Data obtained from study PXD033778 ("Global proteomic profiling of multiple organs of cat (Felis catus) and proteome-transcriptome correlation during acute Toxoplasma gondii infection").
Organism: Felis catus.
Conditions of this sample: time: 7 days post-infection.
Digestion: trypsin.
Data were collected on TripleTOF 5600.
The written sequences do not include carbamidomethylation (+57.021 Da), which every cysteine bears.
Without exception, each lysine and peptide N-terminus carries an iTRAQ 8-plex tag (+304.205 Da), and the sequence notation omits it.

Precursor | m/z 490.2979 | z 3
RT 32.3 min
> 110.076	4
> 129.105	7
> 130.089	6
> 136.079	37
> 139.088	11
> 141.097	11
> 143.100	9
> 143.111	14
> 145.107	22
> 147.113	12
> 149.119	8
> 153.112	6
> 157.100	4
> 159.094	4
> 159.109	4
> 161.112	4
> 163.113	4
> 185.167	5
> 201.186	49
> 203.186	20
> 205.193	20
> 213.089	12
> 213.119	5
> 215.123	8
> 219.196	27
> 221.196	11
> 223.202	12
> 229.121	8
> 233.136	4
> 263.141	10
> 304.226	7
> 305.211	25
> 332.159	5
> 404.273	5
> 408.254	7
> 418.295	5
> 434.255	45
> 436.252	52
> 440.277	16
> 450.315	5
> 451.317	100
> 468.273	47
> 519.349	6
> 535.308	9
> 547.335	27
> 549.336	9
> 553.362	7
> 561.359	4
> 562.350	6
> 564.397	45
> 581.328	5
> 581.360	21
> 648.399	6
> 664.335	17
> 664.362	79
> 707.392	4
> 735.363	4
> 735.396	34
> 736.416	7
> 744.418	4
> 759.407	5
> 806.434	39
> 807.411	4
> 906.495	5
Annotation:
| m/z | ion |
|---|---|
| 451.317 | y1 |
| 564.397 | y2 |
| 436.252 | b1 |
| 549.336 | b2 |
| 664.362 | b3 |
| 735.396 | b4 |
| 806.434 | b5 |
| 408.254 | a1 |
| 305.211 | whole tag |
Best match: MLDAAVIK, 0.90
Modifications: only the fixed ones
Molecular formula: C52[13C]14H117N15[15N]2O17S
Explained intensity: 38%
Bonds covered: 7 of 7
Protein match: Arsenite-resistance protein 2 (SRRT, A0ABI7W8R1)
Location: 248-255
Measured neutral mass: 1467.872 Da
Order not fixed by the main ion series: none